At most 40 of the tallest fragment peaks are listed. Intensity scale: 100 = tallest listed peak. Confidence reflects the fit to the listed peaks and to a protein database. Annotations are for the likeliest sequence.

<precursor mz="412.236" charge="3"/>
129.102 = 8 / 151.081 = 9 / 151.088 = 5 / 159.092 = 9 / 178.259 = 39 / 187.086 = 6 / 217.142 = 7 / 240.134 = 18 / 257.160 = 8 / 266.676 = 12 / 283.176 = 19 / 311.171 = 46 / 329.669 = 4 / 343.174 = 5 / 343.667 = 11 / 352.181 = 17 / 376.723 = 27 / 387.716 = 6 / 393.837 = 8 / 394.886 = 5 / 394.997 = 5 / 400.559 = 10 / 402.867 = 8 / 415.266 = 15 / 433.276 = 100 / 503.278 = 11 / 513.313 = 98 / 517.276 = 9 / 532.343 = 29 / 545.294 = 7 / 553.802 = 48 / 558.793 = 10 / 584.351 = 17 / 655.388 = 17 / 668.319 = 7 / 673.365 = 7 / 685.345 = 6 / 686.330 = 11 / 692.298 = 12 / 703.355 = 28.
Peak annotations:
433.276: y4
217.142: y4²⁺
532.343: y5
266.676: y5²⁺
503.278: y8²⁺
553.802: y9²⁺
517.276: b4
703.355: b5
352.181: b5²⁺
129.102: y1-H2O
415.266: y4-H2O
545.294: y9-NH3²⁺
685.345: b5-H2O
686.330: b5-NH3
343.174: b5-H2O²⁺
343.667: b5-NH3²⁺
159.092: W immonium
Assignment: KTWTWVGTKK
Confidence in the match: 99%
Elemental formula: C59H91N15O14
Bond coverage: 5 of 9
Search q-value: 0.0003
Residues whose order the peaks leave open: W3-T4, G7-K10
Apparently also in the isolation window: APAAPGRAL, charge 2, m/z 412.24; its peaks: b3 240.134, b4 311.171, y5 513.313, y6 584.351, y7 655.388

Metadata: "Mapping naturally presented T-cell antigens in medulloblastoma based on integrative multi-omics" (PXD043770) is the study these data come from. The sample originates from Homo sapiens. The sample: material: brain tumor tissue; clinical group: medulloblastoma; extract: HLA class I immunoprecipitation (W6/32). No protease was used to prepare these peptides. The measurements used Orbitrap Fusion Lumos as the mass spectrometer and CID for fragmentation.